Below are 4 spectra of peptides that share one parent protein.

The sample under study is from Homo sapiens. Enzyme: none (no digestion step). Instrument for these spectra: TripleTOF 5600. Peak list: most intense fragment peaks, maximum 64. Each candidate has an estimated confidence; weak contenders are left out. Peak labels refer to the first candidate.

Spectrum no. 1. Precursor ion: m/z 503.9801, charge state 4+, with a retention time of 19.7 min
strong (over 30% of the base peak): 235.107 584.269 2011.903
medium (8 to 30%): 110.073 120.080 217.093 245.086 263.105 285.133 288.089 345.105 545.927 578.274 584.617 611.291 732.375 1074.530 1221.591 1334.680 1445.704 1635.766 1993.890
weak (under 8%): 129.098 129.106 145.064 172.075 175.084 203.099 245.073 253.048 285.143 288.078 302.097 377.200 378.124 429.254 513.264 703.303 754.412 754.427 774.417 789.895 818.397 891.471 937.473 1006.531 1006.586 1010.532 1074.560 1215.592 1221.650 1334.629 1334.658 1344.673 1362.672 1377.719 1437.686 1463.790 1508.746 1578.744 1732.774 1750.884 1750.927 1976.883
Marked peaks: 377.20 is y3 +KET; 937.47 is y8; 1074.53 is y9 +H; 1221.59 is y10 +F; 611.29 is y10 2+; 1334.68 is y11 +I; 732.38 is y12 2+ +E; 1578.74 is y13 +D; 789.90 is y13 2+; 1635.77 is y14 +G; 818.40 is y14 2+; 545.93 is y14 3+; 584.27 is y15 3+ +D; 263.11 is b2 +DF; 378.12 is b3 +D; 1010.53 is y9-CH4SO; 1445.70 is y12-H2O; 1732.77 is y15-H2O; 245.09 is b2-H2O; 235.11 is a2; 245.07 is internal DE; 285.13 is internal FH; 288.08 is internal DGD; 302.10 is internal GDE; 110.07 is Imm-H; 120.08 is Imm-F
Ranked matches:
1. DFDGDEIFHVDM(+15.99)AKKET	0.99

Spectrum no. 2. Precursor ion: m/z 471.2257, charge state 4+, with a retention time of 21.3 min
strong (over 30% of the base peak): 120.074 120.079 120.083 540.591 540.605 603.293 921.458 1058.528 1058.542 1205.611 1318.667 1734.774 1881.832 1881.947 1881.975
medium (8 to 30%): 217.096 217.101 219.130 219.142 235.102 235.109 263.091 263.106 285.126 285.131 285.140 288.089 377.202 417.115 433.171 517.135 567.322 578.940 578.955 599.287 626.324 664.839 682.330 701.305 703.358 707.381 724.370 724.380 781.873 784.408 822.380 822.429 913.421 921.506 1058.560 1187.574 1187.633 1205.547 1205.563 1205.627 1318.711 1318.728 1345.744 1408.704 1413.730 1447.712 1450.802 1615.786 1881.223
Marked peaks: 377.20 is y3 +KET; 707.38 is y6 +MAK; 822.38 is y7 +D; 921.46 is y8 +V; 1058.53 is y9 +H; 1205.61 is y10 +F; 603.29 is y10 2+; 1318.67 is y11 +I; 1447.71 is y12 +E; 724.37 is y12 2+; 781.87 is y13 2+ +D; 540.59 is y14 3+ +G; 1734.77 is y15 +D; 578.94 is y15 3+; 263.11 is b2 +FD; 1187.57 is y10-H2O; 1615.79 is b14-H2O; 235.11 is a2; 1881.83 is precursor; 417.12 is internal DGDE; 120.08 is Imm-F
Ranked matches:
1. FDGDEIFHVDMAKKET	0.99

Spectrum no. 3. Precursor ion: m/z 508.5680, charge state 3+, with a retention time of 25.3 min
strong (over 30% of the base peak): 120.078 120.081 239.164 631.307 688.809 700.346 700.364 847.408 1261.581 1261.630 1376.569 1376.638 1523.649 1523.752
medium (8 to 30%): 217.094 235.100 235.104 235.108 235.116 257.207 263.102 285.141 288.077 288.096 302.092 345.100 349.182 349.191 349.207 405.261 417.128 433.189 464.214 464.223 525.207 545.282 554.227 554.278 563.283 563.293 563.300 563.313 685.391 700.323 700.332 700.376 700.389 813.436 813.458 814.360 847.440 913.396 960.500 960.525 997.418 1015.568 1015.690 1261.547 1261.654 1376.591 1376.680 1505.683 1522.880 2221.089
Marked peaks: 349.19 is y3 +MAK; 464.21 is y4 +D; 563.28 is y5 +V; 700.35 is y6 +H; 847.41 is y7 +F; 960.50 is y8 +I; 545.28 is y9 2+ +E; 1261.58 is y11 +GD; 631.31 is y11 2+; 1376.64 is y12 +D; 688.81 is y12 2+; 263.10 is b2 +FD; 417.13 is b4-H2O; 235.11 is a2; 120.08 is Imm-F
Ranked matches:
1. FDGDEIFHVDMAK	0.99

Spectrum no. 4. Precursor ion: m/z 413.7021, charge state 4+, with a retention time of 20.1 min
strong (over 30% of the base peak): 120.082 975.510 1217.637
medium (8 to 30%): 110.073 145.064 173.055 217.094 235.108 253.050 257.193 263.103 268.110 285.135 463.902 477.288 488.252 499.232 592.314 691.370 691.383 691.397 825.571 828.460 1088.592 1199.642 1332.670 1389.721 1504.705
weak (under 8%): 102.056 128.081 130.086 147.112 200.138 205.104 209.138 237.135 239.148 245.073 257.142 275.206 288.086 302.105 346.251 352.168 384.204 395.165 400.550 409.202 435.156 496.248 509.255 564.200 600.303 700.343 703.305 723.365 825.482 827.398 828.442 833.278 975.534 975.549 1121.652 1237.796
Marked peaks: 147.11 is y1 +K; 275.21 is y2 +K; 346.25 is y3 +A; 477.29 is y4 +M; 239.15 is y4 2+; 592.31 is y5 +D; 691.38 is y6 +V; 828.44 is y7 +H; 975.51 is y8 +F; 488.25 is y8 2+; 1088.59 is y9 +I; 1217.64 is y10 +E; 1332.67 is y11 +D; 463.90 is y12 3+ +G; 1504.71 is y13 +D; 263.10 is b2 +FD; 435.16 is b4 +GD; 564.20 is b5 +E; 130.09 is y1-NH3; 257.19 is y2-H2O; 1199.64 is y10-H2O; 235.11 is a2; 409.20 is precursor-H2O 4+; 145.06 is internal DG-CO; 173.06 is internal DG; 200.14 is internal AK; 209.14 is internal HV-CO; 237.14 is internal HV; 245.07 is internal DE; 257.14 is internal FH-CO; 285.14 is internal FH; 288.09 is internal DGD; 352.17 is internal HVD; 384.20 is internal FHV; 499.23 is internal FHVD; 102.06 is Imm-E; 110.07 is Imm-H; 120.08 is Imm-F
Ranked matches:
1. FDGDEIFHVDMAKK	0.99

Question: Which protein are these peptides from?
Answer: HLA class II histocompatibility antigen, DR alpha chain (HLA-DRA, P01903).

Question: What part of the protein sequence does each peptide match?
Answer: DFDGDEIFHVDMAKKET (50-66), FDGDEIFHVDMAK (51-63), FDGDEIFHVDMAKK (51-64), FDGDEIFHVDMAKKET (51-66).

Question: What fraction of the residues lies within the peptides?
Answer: 17 of its 254 residues (7%).